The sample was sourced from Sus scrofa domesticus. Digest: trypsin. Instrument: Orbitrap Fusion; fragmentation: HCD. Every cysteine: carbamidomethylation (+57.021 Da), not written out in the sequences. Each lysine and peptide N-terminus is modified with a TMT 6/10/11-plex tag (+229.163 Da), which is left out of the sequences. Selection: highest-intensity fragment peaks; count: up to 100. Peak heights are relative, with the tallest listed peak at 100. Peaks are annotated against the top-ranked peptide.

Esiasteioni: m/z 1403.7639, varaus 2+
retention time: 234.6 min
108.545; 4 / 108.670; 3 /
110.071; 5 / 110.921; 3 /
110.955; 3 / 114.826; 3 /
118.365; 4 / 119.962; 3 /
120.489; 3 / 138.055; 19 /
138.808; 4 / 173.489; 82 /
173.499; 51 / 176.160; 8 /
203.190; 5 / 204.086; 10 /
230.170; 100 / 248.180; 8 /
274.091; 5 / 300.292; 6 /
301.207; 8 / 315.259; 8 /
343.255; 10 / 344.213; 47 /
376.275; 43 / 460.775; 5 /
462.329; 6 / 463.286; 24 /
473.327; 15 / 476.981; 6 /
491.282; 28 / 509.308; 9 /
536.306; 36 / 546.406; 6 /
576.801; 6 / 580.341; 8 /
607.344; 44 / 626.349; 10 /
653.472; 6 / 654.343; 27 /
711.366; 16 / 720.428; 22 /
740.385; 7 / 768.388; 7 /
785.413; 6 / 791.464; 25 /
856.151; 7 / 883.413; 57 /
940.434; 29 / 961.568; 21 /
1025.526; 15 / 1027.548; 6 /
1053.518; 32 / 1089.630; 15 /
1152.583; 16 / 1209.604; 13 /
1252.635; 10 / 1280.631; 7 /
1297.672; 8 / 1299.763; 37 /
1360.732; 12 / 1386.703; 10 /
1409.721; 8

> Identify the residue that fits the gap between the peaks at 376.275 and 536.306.
Gap of 160.031 observed, consistent with residue mass 160.031 for cysteine (C) with carbamidomethylation.

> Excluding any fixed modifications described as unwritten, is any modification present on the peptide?
Yes, it has deamidation on N6.

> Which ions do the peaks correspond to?
376.275: y1, 536.306: y2, 607.344: y3, 720.428: y4, 791.464: y5, 961.568: y7, 1089.630: y9, 1299.763: y11, 344.213: b1, 491.282: b2, 654.343: b3, 711.366: b4, 768.388: b5, 883.413: b6, 940.434: b7, 1053.518: b8, 1152.583: b9, 1209.604: b10, 463.286: a2, 626.349: a3, 1025.526: a8, 509.308: PLGAGI internal, 230.170: tag ion

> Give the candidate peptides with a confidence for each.
NFYGGN(deam)GIVGAQVPLGAGIALACK (confidence 0.99)

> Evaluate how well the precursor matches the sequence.
The calculated m/z is 1403.7699, so the error is -4.3 ppm.